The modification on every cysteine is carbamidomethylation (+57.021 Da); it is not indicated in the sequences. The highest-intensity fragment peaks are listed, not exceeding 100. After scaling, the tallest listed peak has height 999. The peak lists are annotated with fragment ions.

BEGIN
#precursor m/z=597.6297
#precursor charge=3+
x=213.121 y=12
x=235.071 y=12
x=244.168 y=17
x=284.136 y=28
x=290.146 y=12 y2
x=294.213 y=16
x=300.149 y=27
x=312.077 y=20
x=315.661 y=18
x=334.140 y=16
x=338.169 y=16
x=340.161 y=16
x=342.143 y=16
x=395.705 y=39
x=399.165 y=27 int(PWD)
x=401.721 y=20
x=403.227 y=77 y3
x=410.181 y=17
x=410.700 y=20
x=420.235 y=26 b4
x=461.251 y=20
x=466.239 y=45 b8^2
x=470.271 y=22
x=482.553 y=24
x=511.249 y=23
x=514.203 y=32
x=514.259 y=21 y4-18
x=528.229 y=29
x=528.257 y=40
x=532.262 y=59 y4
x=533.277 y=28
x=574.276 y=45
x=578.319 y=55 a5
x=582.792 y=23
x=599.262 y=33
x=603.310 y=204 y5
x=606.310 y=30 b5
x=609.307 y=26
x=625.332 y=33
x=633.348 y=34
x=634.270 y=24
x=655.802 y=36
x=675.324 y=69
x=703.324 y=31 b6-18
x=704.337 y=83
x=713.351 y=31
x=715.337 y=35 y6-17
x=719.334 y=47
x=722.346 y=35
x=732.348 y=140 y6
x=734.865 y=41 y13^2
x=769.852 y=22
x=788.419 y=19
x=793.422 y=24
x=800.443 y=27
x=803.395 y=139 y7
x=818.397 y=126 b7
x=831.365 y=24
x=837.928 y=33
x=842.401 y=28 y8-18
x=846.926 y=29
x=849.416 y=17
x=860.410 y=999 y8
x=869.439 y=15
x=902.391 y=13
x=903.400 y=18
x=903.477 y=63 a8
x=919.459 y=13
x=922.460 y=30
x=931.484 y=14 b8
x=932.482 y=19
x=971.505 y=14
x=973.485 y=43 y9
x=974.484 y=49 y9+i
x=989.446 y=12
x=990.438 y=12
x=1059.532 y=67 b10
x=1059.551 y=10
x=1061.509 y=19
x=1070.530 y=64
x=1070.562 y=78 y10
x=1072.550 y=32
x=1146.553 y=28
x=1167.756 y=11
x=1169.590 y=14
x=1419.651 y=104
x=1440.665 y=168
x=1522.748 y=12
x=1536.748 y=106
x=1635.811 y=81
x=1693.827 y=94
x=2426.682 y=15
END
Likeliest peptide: GHKPWDPIGAEAELDR
Match probability: 0.99
Formula: C79H119N23O25 | Mass error: -4.2 ppm | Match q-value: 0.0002 | Organism: Mus musculus | Neutral mass: 1789.867 Da | Residues the ladder does not order: G1-K3, D15-R16

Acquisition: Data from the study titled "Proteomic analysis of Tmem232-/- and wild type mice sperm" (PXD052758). Species of origin: Mus musculus. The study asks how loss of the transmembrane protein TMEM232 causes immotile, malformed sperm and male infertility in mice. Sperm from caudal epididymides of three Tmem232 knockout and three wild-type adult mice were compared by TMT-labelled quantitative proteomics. Experimental condition: material: sperm from caudal epididymis; time: 8 weeks old; multiplexed genotypes: Tmem232 knockout and wild type. Digestion: trypsin. Acquired on timsTOF Pro. Multiply charged fragments may be listed at their singly charged m/z, since the data were charge-deconvoluted.